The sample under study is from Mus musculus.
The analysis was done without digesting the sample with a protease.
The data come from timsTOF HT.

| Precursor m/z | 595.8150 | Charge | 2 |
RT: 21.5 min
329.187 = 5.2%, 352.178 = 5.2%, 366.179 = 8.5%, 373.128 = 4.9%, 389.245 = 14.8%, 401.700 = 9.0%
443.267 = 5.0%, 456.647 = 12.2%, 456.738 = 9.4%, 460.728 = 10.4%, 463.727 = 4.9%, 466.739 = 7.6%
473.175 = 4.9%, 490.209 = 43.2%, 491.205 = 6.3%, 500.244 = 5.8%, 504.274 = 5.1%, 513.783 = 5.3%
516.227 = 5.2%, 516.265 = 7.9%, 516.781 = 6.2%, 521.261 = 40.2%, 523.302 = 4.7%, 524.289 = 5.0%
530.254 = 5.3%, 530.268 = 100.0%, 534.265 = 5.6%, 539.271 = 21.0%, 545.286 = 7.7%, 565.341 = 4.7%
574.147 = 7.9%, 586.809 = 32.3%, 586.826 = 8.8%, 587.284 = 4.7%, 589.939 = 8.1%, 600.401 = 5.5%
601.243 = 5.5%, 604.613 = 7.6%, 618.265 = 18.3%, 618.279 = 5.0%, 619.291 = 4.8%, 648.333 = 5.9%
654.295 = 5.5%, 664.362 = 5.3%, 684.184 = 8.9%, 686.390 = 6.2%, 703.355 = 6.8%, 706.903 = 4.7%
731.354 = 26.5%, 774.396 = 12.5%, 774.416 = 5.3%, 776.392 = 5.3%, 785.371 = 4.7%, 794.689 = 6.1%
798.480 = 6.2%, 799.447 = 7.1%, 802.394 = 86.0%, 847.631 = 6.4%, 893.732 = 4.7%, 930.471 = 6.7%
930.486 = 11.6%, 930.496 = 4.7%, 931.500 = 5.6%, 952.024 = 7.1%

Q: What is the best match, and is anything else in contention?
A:
1) SRMDQLAKEL	98%

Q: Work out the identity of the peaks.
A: y3 at 389.245, b4 at 490.209, b5 at 618.265, b6 at 731.354, b6++ at 366.179, b7 at 802.394, b7++ at 401.700, b8 at 930.486, b9++ at 530.268, y8-NH3 at 930.471, b4-NH3 at 473.175, b5-NH3 at 601.243, b7-NH3 at 785.371, b8-H2O++ at 456.738, b9-H2O++ at 521.261, a6 at 703.355, a7 at 774.396, p-H2O++ at 586.809

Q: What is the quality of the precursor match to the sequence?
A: By calculation the m/z is 595.8135, which means an error of +2.5 ppm.

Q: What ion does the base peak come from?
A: For m/z 530.268, the assignment is b9++: the first 9 residues (SRMDQLAKE), charge 2+.

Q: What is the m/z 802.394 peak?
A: m/z 802.394 is labelled b7, which refers to the first 7 residues (SRMDQLA), charge 1+.

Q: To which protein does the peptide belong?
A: Chromogranin-A (Chga, P26339), residues 359 to 368.